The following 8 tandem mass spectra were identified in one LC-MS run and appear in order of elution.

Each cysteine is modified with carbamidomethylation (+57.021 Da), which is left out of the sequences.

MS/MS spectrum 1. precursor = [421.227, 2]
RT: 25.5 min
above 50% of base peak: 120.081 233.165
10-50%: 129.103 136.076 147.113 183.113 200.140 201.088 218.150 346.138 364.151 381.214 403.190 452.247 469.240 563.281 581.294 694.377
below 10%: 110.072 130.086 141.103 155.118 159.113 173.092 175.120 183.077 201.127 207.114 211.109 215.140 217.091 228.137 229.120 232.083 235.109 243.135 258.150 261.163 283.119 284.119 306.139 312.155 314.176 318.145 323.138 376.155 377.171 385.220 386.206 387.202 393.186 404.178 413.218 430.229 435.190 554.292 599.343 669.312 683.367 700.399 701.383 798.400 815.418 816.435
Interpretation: FIEAYAK
How sure: 0.95
Fragment ions:
m/z 120.081: Imm-F
m/z 129.103: y(1)-H2O
m/z 130.086: y(1)-NH3
m/z 136.076: Imm-Y
m/z 147.113: y(1)
m/z 173.092: internal-EA-CO
m/z 183.077: internal-EA-H2O
m/z 200.140: y(2)-H2O
m/z 201.088: internal-EA
m/z 207.114: internal-AY-CO
m/z 215.140: internal-IE-CO
m/z 218.150: y(2)
m/z 233.165: a(2)
m/z 235.109: internal-AY
m/z 243.135: internal-IE
m/z 261.163: b(2)
m/z 346.138: internal-EAY-H2O
m/z 364.151: internal-EAY
m/z 381.214: y(3)
m/z 435.190: internal-EAYA
m/z 452.247: y(4)
m/z 563.281: y(5)-H2O
m/z 581.294: y(5)
m/z 694.377: y(6)

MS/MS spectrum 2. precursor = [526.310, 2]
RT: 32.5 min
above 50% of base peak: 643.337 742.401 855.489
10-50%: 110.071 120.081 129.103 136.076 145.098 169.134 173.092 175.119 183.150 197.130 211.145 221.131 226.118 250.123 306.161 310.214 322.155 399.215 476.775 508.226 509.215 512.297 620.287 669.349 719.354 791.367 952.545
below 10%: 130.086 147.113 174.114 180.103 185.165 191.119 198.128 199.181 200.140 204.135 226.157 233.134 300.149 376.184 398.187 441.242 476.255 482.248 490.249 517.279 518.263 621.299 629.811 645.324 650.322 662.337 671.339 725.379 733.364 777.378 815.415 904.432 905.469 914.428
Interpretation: VPLVMLSHR
How sure: 0.99
Fragment ions:
m/z 110.071: Imm-H
m/z 169.134: a(2)
m/z 175.119: y(1)
m/z 183.150: internal-PL-CO
m/z 197.130: b(2)
m/z 211.145: internal-PL
m/z 310.214: b(3)
m/z 399.215: y(3)
m/z 476.775: y(8)++
m/z 512.297: y(4)
m/z 643.337: y(5)
m/z 725.379: y(6)-NH3
m/z 742.401: y(6)
m/z 855.489: y(7)
m/z 952.545: y(8)

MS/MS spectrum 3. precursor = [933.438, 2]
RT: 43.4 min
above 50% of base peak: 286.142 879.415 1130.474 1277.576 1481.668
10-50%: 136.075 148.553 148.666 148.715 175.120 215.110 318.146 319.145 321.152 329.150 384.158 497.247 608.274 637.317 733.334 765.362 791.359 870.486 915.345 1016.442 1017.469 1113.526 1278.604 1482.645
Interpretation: IGDVGFFNHNQQNGYR
How sure: 0.90
Fragment ions:
m/z 136.075: Imm-Y
m/z 175.120: y(1)
m/z 286.142: b(3)
m/z 321.152: y(2)-NH3
m/z 329.150: internal-GDVG
m/z 637.317: y(5)
m/z 765.362: y(6)
m/z 879.415: y(7)
m/z 1277.576: y(10)
m/z 1481.668: y(12)

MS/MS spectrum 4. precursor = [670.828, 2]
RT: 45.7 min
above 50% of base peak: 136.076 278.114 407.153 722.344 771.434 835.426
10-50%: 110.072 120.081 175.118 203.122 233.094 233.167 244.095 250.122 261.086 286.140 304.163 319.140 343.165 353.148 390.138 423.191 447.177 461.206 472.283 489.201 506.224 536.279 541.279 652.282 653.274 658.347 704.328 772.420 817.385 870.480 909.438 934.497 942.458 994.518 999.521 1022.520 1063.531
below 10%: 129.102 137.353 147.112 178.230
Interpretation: YNEVIGELM[Oxidation]EK
How sure: 0.99
Fragment ions:
m/z 129.102: y(1)-H2O
m/z 136.076: Imm-Y
m/z 147.112: y(1)
m/z 244.095: internal-NE
m/z 250.122: a(2)
m/z 261.086: b(2)-NH3
m/z 278.114: b(2)
m/z 343.165: internal-NEV
m/z 407.153: b(3)
m/z 423.191: y(3)
m/z 489.201: b(4)-NH3
m/z 506.224: b(4)
m/z 536.279: y(4)
m/z 704.328: y(6)-H2O
m/z 722.344: y(6)
m/z 835.426: y(7)
m/z 934.497: y(8)
m/z 1063.531: y(9)

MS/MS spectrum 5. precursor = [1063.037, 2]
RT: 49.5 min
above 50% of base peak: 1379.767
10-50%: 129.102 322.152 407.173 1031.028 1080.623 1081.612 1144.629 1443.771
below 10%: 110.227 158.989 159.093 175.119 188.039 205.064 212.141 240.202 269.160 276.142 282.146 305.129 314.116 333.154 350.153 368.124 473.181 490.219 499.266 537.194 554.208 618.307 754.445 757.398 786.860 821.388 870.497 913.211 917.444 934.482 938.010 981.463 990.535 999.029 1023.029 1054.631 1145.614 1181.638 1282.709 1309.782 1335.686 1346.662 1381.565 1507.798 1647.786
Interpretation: WYGM[Oxidation]KPTTPIISGGM[Oxidation]NALR
How sure: 0.90
Fragment ions:
m/z 159.093: Imm-W
m/z 175.119: y(1)
m/z 322.152: a(2)
m/z 350.153: b(2)
m/z 407.173: b(3)
m/z 554.208: b(4)
m/z 618.307: b(5)-CH4SO
m/z 757.398: y(8)-CH4SO
m/z 821.388: y(8)
m/z 917.444: y(9)-NH3
m/z 934.482: y(9)
m/z 981.463: b(8)
m/z 1080.623: y(11)-CH4SO
m/z 1144.629: y(11)
m/z 1282.709: y(13)-CH4SO
m/z 1379.767: y(14)-CH4SO
m/z 1443.771: y(14)

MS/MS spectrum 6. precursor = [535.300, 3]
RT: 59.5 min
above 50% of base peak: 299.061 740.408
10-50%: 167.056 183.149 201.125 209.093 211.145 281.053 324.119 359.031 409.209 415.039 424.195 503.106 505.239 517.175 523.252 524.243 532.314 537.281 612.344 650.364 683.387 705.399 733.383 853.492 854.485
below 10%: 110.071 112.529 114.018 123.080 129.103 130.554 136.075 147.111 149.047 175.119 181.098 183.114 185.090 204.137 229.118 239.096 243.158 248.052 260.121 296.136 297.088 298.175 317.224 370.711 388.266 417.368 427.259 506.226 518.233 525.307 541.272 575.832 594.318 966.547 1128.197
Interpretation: QPDLSPLIGASHALGK
How sure: 0.99
Fragment ions:
m/z 110.071: Imm-H
m/z 129.103: y(1)-H2O
m/z 147.111: y(1)
m/z 183.114: internal-LS-H2O
m/z 183.149: internal-PL-CO
m/z 201.125: internal-LS
m/z 204.137: y(2)
m/z 209.093: b(2)-NH3
m/z 211.145: internal-PL
m/z 229.118: internal-DL
m/z 296.136: internal-ASH
m/z 298.175: internal-LSP
m/z 317.224: y(3)
m/z 324.119: b(3)-NH3
m/z 370.711: y(8)++
m/z 523.252: b(5)-H2O
m/z 524.243: b(5)-NH3
m/z 525.307: y(5)
m/z 532.314: y(11)++
m/z 541.272: b(5)
m/z 575.832: y(12)++
m/z 612.344: y(6)
m/z 683.387: y(7)
m/z 733.383: b(7)-H2O
m/z 740.408: y(8)
m/z 853.492: y(9)

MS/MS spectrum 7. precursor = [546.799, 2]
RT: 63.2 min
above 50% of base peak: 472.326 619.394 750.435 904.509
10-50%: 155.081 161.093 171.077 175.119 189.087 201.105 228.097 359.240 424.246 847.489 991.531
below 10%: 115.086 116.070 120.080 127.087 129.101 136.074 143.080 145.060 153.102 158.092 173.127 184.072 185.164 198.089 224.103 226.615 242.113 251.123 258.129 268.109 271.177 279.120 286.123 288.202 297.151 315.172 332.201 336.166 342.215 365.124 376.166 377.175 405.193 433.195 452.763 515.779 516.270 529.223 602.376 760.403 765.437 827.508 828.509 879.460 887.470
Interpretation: TSGPMFLALR
How sure: 0.99
Fragment ions:
m/z 120.080: Imm-F
m/z 127.087: internal-GP-CO
m/z 145.060: internal-SG
m/z 155.081: internal-GP
m/z 158.092: y(1)-NH3
m/z 161.093: a(2)
m/z 171.077: b(2)-H2O
m/z 175.119: y(1)
m/z 189.087: b(2)
m/z 224.103: internal-SGP-H2O
m/z 228.097: b(3)-H2O
m/z 242.113: internal-SGP
m/z 271.177: y(2)-NH3
m/z 286.123: internal-GPM
m/z 288.202: y(2)
m/z 342.215: y(3)-NH3
m/z 359.240: y(3)
m/z 424.246: y(7)++
m/z 452.763: y(8)++
m/z 472.326: y(4)
m/z 602.376: y(5)-NH3
m/z 619.394: y(5)
m/z 750.435: y(6)
m/z 847.489: y(7)
m/z 887.470: y(8)-NH3
m/z 904.509: y(8)
m/z 991.531: y(9)

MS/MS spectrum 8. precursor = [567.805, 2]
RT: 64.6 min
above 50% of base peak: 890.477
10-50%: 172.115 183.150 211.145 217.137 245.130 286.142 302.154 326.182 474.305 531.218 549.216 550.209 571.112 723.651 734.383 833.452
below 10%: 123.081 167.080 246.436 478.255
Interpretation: MLGVEMISVR
How sure: 0.90
Fragment ions:
m/z 217.137: a(2)
m/z 245.130: b(2)
m/z 286.142: internal-GVE
m/z 302.154: b(3)
m/z 474.305: y(4)
m/z 734.383: y(6)
m/z 833.452: y(7)
m/z 890.477: y(8)

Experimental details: Trophosome proteins extracted, separated by SDS-PAGE, in-gel trypsin digested; LC-MS/MS on LTQ Orbitrap; Mascot search against host and symbiont databases, emPAI quantitation. The sample: organism: Paraescarpia echinospica with endosymbiont; material: trophosome; setting: deep-sea cold seep. Peptides were produced with trypsin as the protease. The mass spectrometer was LTQ Orbitrap.